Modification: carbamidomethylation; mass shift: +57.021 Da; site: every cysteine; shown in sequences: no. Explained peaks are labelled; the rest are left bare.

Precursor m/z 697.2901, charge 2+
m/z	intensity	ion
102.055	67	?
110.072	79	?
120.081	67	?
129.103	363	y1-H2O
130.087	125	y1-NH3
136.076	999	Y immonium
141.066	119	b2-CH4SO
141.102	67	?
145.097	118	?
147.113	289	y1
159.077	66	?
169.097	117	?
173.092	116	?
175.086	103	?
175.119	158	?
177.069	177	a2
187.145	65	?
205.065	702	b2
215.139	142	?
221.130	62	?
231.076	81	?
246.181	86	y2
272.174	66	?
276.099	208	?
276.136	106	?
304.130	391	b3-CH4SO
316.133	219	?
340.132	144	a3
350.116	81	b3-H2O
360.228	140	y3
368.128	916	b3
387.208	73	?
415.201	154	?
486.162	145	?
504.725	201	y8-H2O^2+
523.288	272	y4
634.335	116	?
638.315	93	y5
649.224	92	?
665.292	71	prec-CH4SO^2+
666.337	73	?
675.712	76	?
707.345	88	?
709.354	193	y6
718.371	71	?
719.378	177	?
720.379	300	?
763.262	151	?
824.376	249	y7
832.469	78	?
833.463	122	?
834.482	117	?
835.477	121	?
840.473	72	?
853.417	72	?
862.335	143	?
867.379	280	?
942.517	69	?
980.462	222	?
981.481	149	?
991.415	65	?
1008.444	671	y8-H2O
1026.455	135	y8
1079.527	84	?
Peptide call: M(ox)GYW(ox)DADYNVK
Reliability: fairly high
PTMs: oxidation on M1 and oxidation on W4; Monoisotopic mass: 1392.5656 Da; Source protein: Ribulose bisphosphate carboxylase large chain (rbcL, D1J7D6); Residues: 26-36; Order taken from the database: M1-G2

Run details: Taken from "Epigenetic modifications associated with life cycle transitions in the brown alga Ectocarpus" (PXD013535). Derived from Ectocarpus siliculosus. Sample conditions: strain: Ec32; material: histones from isolated nuclei; extract: acid-extracted histones, SDS-PAGE gel band, protease digest. Digestion protease: trypsin. Fragmentation: HCD; instrument: Q Exactive HF-X.